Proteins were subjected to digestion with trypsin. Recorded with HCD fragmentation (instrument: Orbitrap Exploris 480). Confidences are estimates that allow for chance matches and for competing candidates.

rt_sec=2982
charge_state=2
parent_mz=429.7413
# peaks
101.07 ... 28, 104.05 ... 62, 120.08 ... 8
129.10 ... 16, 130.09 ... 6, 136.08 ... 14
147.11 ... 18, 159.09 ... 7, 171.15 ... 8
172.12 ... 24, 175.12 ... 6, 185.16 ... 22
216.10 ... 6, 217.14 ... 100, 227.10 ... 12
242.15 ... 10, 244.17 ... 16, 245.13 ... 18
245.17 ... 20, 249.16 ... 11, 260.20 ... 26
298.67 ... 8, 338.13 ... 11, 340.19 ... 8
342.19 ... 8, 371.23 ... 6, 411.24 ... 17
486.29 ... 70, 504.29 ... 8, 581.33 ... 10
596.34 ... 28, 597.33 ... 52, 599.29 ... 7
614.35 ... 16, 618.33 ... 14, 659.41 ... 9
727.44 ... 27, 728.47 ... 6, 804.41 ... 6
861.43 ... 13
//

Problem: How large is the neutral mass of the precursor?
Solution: First m/z − 1.00728, then × 2: 857.468 Da.

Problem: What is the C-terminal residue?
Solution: That is lysine (K).

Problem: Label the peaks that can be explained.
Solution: 147.11 (y1), 260.20 (y2), 486.29 (y4), 614.35 (y5), 727.44 (y6), 245.13 (b2), 129.10 (y1-H2O), 130.09 (y1-NH3), 371.23 (y3-H2O), 596.34 (y5-H2O), 597.33 (y5-NH3), 298.67 (y5-H2O^2+), 217.14 (a2), 227.10 (int PE), 242.15 (int LQ), 340.19 (int PEL), 101.07 (Q immonium), 104.05 (M immonium)

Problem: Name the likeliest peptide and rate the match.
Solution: MLQPELK (prob. 0.99)